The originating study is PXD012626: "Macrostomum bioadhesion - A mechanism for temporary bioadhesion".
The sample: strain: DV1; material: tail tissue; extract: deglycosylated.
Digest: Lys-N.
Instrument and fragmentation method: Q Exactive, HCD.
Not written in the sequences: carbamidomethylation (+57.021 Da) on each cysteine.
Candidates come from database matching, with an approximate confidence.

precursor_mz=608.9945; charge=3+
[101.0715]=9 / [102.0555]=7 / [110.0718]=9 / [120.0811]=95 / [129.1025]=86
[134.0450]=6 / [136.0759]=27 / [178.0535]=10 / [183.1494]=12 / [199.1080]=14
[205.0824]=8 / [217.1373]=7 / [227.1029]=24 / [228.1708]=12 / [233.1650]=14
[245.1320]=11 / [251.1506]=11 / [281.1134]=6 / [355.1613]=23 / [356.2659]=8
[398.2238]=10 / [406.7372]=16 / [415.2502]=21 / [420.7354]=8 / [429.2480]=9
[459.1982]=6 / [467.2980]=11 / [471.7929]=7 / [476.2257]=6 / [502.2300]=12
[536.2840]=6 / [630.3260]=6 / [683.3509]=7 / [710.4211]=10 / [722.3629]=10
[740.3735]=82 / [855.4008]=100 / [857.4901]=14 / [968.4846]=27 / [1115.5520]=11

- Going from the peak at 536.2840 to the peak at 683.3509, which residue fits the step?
  Observed 147.0669, residue mass 147.0684, matched to phenylalanine (F).

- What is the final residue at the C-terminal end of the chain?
  It is aspartate (D).

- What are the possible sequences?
  KVKPEQFIDGFRVFD
Confidence in the match: near certain

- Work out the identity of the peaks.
  y7: 855.4008
imm. F: 120.0811
y6: 740.3735
y8: 968.4846
internal PE: 227.1029
internal PEQ: 355.1613
b7: 857.4901
internal PE-CO: 199.1080
internal PEQF: 502.2300
b2: 228.1708
y9: 1115.5520
b6: 710.4211
y6-H2O: 722.3629
imm. Q: 101.0715
b7²⁺: 429.2480
b3: 356.2659
b7-NH3²⁺: 420.7354
imm. E: 102.0555
y5: 683.3509
y1: 134.0450
internal DGFR: 476.2257
y2: 281.1134
y4: 536.2840

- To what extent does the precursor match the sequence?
  Theoretical m/z = 608.9929, thus error = +2.5 ppm.

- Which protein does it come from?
  EF-hand domain-containing protein (BOX15_Mlig006818g2, A0A267DJQ2), residues 91 to 105; the same sequence is also encoded elsewhere (other genes: 3).